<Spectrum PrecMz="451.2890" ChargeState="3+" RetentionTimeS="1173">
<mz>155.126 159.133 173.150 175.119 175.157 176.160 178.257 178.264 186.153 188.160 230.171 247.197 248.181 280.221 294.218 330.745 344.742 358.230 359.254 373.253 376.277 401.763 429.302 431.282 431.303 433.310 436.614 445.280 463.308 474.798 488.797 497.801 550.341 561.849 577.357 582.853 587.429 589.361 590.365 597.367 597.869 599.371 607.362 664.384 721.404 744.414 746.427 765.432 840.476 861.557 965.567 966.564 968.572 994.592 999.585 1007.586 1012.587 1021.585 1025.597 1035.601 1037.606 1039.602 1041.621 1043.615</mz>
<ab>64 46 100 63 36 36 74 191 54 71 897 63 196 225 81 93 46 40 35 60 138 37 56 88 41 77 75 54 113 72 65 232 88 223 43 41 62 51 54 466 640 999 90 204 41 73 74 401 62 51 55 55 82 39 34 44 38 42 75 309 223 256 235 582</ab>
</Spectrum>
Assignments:
y1 +K[TMT6plex]	376.277
y2 +S	463.308
y3 +S	550.341
y4 +G	607.362
y5 +G	664.384
y6 +T	765.432
b1 +[TMT6plex]-K[TMT6plex]	587.429
b1++	294.218
b2++ +T	344.742
b3++ +G	373.253
b4++ +G	401.763
b5++ +S	445.280
b6++ +S	488.797
y1-NH3	359.254
intact tag	230.171
Plausible peptides:
- [TMT6plex]-K[TMT6plex]TGGSSK[TMT6plex]: 0.99
PTMs: a TMT 6/10/11-plex tag on the N-terminus, a TMT 6/10/11-plex tag on K1 and a TMT 6/10/11-plex tag on K7
Chemical formula: C50[13C]12H109N12[15N]3O17
Precursor mass error: +0.9 ppm
Share of listed intensity explained: 26%
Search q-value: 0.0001
Observed mass: 1350.845 Da

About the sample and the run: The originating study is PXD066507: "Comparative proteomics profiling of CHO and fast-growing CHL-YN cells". Taxonomy: Cricetulus griseus. Digestion was done with trypsin. Precursors were fragmented using HCD; instrument: Orbitrap Fusion Lumos.